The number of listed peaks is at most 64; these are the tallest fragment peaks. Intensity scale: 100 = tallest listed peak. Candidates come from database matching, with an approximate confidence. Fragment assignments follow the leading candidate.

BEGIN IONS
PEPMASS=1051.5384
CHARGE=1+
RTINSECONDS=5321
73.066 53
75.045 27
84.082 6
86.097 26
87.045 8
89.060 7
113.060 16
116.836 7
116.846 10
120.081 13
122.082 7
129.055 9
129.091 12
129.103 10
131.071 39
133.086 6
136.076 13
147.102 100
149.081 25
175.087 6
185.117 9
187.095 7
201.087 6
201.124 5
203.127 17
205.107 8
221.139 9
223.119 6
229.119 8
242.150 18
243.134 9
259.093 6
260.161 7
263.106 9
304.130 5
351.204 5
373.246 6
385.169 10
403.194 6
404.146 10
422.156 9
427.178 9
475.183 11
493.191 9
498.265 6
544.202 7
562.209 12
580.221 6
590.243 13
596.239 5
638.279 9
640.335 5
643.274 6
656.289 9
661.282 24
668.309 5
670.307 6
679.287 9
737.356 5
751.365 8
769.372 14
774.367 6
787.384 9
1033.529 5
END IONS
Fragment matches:
Imm-L/I 86.097
b6-H2O 661.282
y2-H2O 242.150
Imm-Y 136.076
b5-H2O 562.209
b4-H2O 475.183
b6 679.287
b4 493.191
b3 422.156
y2 260.161
b5 580.221
b7-H2O 774.367
b2 259.093
y3 373.246
precursor-H2O 1033.529
Ranking:
* EEYASVLQL - fairly confident, 90%
Monoisotopic mass: 1050.5233 Da | Explained intensity: 22% | Bond coverage: 6 of 8 | From protein: Origin recognition complex subunit 3 (ORC3, Q9UBD5) | Position in protein: 451-459 | Neutral mass: 1050.531 Da | Order taken from the database: Q8-L9

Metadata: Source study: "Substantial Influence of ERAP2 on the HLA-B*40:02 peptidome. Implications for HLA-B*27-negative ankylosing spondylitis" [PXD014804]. Sample organism: Homo sapiens. Sample details: strain: HMy2.C1R transfected with HLA-B*40:02; material: B lymphoblastoid cells; extract: HLA class I-bound peptides (W6/32 immunoaffinity, acid elution). Proteolytic digestion was not part of the sample preparation. Note that the data were acquired on Q Exactive with HCD fragmentation.